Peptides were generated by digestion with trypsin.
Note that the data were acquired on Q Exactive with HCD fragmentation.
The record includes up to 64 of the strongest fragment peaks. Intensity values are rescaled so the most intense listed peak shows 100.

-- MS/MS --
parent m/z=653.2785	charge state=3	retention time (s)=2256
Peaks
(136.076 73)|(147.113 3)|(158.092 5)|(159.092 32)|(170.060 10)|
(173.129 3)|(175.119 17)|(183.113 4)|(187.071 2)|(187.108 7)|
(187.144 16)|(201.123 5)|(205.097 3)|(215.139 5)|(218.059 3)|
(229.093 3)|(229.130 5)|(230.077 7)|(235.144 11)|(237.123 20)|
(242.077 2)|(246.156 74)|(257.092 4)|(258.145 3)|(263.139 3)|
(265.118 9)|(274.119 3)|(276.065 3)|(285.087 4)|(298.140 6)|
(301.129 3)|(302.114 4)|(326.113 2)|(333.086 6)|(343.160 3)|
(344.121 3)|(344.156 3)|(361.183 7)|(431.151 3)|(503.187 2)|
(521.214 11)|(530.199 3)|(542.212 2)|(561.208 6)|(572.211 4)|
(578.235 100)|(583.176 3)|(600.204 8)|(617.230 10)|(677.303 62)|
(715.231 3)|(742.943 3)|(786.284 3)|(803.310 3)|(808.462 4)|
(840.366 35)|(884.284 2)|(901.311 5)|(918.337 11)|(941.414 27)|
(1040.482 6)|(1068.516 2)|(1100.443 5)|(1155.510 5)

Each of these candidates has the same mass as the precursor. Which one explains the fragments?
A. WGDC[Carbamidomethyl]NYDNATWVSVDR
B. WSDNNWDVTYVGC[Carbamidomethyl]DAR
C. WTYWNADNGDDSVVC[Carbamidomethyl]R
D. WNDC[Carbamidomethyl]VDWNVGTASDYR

WSDNNWDVTYVGC[Carbamidomethyl]DAR, labeled B. The matched b and y ions number 1 for A, 15 for B, 1 for C and 2 for D.

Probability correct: 99%
Peak labels: imm Y = 136.076, y1-17 = 158.092, imm W = 159.092, VT-28 internal = 173.129, y1 = 175.119, VT-18 internal = 183.113, DA internal = 187.071, VT internal = 201.123, GC[Carbamidomethyl] internal = 218.059, NN internal = 229.093, y2-17 = 229.130, DN internal = 230.077, YV-28 internal = 235.144, TY-28 internal = 237.123, y2 = 246.156, YV internal = 263.139, TY internal = 265.118, b2 = 274.119, C[Carbamidomethyl]D internal = 276.065, NW internal = 301.129, WD internal = 302.114, GC[Carbamidomethyl]D internal = 333.086, DNN internal = 344.121, y3-17 = 344.156, y3 = 361.183, SDNN internal = 431.151, b4 = 503.187, y4 = 521.214, DNNW internal = 530.199, y5-17 = 561.208, y5 = 578.235, b5-17 = 600.204, b5 = 617.230, y6 = 677.303, b6-17 = 786.284, b6 = 803.310, y7 = 840.366, b7-17 = 901.311, b7 = 918.337, y8 = 941.414, y9 = 1040.482, b9-18 = 1100.443, y10 = 1155.510